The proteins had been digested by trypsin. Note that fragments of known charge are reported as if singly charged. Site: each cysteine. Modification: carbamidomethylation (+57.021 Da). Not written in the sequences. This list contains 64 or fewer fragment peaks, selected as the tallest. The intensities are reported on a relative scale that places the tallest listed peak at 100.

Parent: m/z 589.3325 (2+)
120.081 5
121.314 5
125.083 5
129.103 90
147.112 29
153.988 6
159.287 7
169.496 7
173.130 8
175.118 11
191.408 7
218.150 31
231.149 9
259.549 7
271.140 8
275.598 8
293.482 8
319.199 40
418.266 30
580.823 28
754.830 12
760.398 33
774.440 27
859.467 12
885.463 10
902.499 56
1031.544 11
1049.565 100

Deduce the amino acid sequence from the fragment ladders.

The precursor's neutral mass is 1176.650 Da, given m/z 589.3325 and charge 2+.

y series, C-terminal end first, starting from the mass of water plus a proton (19.018):
y1 147.112: +128.094 = K
y2 218.150: +71.038 = A
y3 319.199: +101.049 = T
y4 418.266: +99.067 = V
y? 774.440: +356.174 = a stretch of undetermined residues
y? 902.499: +128.059 = Q
y? 1049.565: +147.066 = F
Intact peptide (MH+) less the final y ion: 128.09 = K

b series from the N-terminal end, starting value H+ (1.007):
b? 760.398: +759.391 = a stretch of undetermined residues
b? 859.467: +99.069 = V
b? 1031.544: +172.077 = a gap that could be A + T
How far from the last b ion to MH+ minus water? 128.10 = K

Partial sequence: KFQ[356.174]VTAK.

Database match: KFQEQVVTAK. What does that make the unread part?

356.174: EQV, 356.170 by calculation
The peptide's calculated mass is 1176.650 Da.

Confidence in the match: 99%
Fragment annotation: 120.08 -> imm. F | 129.10 -> y1-H2O | 147.11 -> y1 | 218.15 -> y2 | 319.20 -> y3 | 418.27 -> y4 | 580.82 -> precursor-NH3²⁺ | 760.40 -> b6 | 774.44 -> y7 | 859.47 -> b7 | 885.46 -> y8-NH3 | 902.50 -> y8 | 1031.54 -> b9 | 1049.57 -> y9